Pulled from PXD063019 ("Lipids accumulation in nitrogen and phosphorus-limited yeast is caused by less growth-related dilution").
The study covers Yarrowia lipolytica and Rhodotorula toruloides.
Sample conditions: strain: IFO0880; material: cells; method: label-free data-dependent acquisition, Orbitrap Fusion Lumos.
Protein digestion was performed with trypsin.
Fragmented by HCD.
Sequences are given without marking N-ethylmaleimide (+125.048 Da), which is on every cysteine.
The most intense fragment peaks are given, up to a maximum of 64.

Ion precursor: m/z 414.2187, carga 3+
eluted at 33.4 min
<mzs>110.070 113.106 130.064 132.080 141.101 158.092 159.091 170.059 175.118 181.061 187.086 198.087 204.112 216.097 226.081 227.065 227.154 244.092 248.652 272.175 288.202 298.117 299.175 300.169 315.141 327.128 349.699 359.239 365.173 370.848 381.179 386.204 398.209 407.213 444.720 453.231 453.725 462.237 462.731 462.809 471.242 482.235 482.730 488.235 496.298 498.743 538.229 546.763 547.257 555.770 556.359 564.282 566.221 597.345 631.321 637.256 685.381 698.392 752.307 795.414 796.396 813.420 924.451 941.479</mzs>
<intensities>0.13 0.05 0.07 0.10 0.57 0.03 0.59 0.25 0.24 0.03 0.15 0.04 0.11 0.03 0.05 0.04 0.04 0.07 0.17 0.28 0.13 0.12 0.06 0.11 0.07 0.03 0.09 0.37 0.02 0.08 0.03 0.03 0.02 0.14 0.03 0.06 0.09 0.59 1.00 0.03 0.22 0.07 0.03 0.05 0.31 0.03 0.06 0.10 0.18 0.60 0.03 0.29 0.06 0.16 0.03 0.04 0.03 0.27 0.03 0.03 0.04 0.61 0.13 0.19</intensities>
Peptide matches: {"IWQDTTHAIR": "confident, 99%"}
Monoisotopic mass: 1239.6360 Da; Cleavages seen: 9 of 9; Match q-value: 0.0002; Neutral mass: 1239.634 Da; Order taken from the database: none
Annotated peaks: {"imm. H": 110.07, "y1-NH3": 158.09, "imm. W": 159.09, "y1": 175.12, "internal QD-CO": 216.10, "internal QD": 244.09, "y4++": 248.65, "a2": 272.18, "y2": 288.20, "y5++": 299.18, "b2": 300.17, "y6++": 349.70, "y3": 359.24, "y7-H2O++": 398.21, "y7++": 407.21, "y8-H2O++": 462.24, "y8-NH3++": 462.73, "y8++": 471.24, "y4": 496.30, "y9-NH3++": 555.77, "y9++": 564.28, "y5": 597.35, "y6": 698.39, "y7-H2O": 795.41, "y7-NH3": 796.40, "y7": 813.42, "y8-NH3": 924.45, "y8": 941.48}